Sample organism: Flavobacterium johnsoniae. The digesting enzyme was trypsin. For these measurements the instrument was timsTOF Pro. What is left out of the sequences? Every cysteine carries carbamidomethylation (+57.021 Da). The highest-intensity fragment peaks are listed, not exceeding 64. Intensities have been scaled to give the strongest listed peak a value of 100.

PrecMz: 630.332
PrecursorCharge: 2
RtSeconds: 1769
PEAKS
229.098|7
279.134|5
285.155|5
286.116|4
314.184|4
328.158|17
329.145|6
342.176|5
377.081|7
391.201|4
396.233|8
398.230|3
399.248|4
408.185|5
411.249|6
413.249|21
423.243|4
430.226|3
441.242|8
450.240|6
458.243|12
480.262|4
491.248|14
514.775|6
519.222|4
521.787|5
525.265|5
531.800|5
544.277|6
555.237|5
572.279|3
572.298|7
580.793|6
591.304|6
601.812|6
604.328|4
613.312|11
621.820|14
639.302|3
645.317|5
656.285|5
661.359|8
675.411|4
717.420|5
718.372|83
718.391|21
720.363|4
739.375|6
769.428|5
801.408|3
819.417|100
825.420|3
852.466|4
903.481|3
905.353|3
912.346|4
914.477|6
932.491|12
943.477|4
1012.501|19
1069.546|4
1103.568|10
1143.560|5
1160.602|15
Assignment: VGGNLTGGITNEK, 99%
Molecular formula: C52H90N16O20 | Theoretical neutral mass: 1258.6517 Da | Matched intensity: 63% | Protein match: TonB-linked outer membrane protein, SusC/RagA family (SAMN05444388_102529, A0A1M5JH18) | Position in protein: 390-402 | Taxon: Flavobacterium johnsoniae | Measured neutral mass: 1258.649 Da
Fragment assignments: 285.155 -> GNL internal | 328.158 -> b4 | 342.176 -> GGNL internal | 413.249 -> a5 | 423.243 -> b5-H2O | 441.242 -> b5 | 458.243 -> y9-NH3++ | 491.248 -> y4 | 514.775 -> y10-H2O++ | 525.265 -> b6-NH3 | 572.279 -> y12-NH3++ | 580.793 -> y12++ | 604.328 -> y5 | 621.820 -> precursor-NH3++ | 639.302 -> b8-NH3 | 661.359 -> y6 | 718.372 -> y7 | 769.428 -> b9 | 801.408 -> y8-H2O | 819.417 -> y8 | 852.466 -> b10-H2O | 914.477 -> y9-H2O | 932.491 -> y9 | 1103.568 -> y11 | 1143.560 -> y12-NH3 | 1160.602 -> y12